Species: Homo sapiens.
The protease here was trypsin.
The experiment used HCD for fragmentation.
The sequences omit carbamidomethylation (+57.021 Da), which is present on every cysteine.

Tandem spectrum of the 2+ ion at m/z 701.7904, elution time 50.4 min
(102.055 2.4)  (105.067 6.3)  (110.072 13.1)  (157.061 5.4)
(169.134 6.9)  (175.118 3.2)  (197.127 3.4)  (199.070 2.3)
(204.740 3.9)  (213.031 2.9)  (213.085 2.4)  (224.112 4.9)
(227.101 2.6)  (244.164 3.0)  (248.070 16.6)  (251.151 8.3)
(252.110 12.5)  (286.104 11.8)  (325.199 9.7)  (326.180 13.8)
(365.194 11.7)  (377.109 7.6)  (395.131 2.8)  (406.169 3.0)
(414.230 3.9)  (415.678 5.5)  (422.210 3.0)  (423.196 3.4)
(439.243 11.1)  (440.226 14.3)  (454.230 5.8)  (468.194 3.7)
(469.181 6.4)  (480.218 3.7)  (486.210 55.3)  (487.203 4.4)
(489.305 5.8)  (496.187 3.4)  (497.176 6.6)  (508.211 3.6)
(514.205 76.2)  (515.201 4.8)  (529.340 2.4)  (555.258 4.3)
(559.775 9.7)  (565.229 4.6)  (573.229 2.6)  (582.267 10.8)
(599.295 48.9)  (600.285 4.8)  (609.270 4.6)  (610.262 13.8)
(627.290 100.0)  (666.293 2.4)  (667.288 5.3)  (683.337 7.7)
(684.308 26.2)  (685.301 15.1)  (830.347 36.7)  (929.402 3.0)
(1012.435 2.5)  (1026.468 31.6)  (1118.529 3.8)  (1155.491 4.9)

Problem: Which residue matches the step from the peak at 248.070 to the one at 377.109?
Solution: The match is glutamate (E): gap 129.039, residue mass 129.043.

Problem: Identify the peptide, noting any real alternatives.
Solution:
1. SCEPVPARDPCD 0.99

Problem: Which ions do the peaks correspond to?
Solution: {"y7": 830.347, "y9": 1026.468, "b2": 248.070, "b3": 377.109, "y7 2+": 415.678, "y10": 1155.491, "b10 2+": 555.258, "y8": 929.402, "b5": 573.229, "b9": 1012.435, "E immonium": 102.055}